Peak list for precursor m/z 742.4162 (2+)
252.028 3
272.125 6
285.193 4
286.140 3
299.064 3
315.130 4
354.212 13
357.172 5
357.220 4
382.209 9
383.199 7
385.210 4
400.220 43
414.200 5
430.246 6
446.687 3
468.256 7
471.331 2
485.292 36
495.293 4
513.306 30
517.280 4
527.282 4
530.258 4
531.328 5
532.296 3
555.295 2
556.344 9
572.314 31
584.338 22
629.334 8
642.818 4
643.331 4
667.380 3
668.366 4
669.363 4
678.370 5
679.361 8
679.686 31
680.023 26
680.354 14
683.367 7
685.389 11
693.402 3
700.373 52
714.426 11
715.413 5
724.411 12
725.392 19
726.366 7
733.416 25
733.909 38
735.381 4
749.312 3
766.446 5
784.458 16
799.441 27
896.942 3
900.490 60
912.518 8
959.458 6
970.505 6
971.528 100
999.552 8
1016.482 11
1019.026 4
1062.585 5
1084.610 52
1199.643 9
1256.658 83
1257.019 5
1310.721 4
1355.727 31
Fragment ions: {"y10": 971.528, "y13": 1256.658, "y9": 900.490, "y11": 1084.610, "y7": 700.373, "b4": 400.220, "p-NH3²⁺": 733.909, "y5": 485.292, "y6": 572.314, "y14": 1355.727, "b5": 513.306, "y8": 799.441, "p-H2O²⁺": 733.416, "b6": 584.338, "b8": 784.458, "b7": 685.389, "b4-H2O": 382.209, "y12": 1199.643, "a6": 556.344, "b9": 912.518, "b10": 999.552, "y5-NH3": 468.256, "b4-NH3": 383.199, "internal VGD": 272.125, "y14²⁺": 678.370, "b8-H2O": 766.446, "b5-H2O": 495.293, "y14-H2O²⁺": 669.363, "b3": 285.193, "internal VGDI": 385.210, "b7-NH3": 668.366, "b7-H2O": 667.380, "internal GDI": 286.140, "y6-NH3": 555.295}
Matches:
1. KVGDIATVQSPGGVR 0.99
Modified residues: none; Theoretical neutral mass: 1482.8154 Da; Error: +1.6 ppm; Backbone bonds with an ion: 10 of 14; Source protein: Transcription elongation factor GreA (greA, Q1D6X1); Taxon: Myxococcus xanthus; Precursor neutral mass: 1482.818 Da

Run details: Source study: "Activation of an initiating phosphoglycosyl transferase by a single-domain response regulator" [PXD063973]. The sample was sourced from Myxococcus xanthus DK 1622. Conditions of this sample: strain: DK1622 background; material: cells. Proteins were cut into peptides with trypsin. Mass spectrometer Orbitrap Exploris 480, fragmentation HCD.